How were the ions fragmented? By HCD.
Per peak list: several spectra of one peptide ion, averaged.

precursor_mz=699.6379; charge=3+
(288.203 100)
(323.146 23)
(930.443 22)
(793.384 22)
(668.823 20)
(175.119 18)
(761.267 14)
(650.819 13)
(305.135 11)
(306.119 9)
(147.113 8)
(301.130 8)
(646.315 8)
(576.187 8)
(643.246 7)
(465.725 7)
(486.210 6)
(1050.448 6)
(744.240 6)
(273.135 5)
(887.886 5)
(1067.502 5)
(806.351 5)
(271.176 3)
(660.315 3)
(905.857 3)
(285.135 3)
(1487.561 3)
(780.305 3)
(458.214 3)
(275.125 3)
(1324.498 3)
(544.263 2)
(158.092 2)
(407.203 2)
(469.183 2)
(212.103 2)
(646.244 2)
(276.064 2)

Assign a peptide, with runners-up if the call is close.
ANHYC[Carbamidomethyl]DPATHHFNEDIR
Probability: 99%
Could also be: none

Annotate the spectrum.
175.119: y1, 288.203: y2, 646.315: y5, 793.384: y6, 930.443: y7, 465.725: y7++, 1067.502: y8, 668.823: y11++, 806.351: y13++, 887.886: y14++, 323.146: b3, 486.210: b4, 646.244: b5, 761.267: b6, 271.176: y2-NH3, 660.315: y11-NH3++, 305.135: b3-H2O, 306.119: b3-NH3, 469.183: b4-NH3, 744.240: b6-NH3, 158.092: a2, 458.214: a4, 273.135: int HY-CO, 275.125: int HH, 276.064: int C[Carbamidomethyl]D, 285.135: int HF, 301.130: int HY, 407.203: int PATH, 544.263: int PATHH, 576.187: int HYC[Carbamidomethyl]D

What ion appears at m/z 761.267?
m/z 761.267 is b6: the first 6 residues (ANHYCD), charge 1+.

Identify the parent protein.
DNA-cytosine methyltransferase (dcm, P0AED9), residues 126 to 142.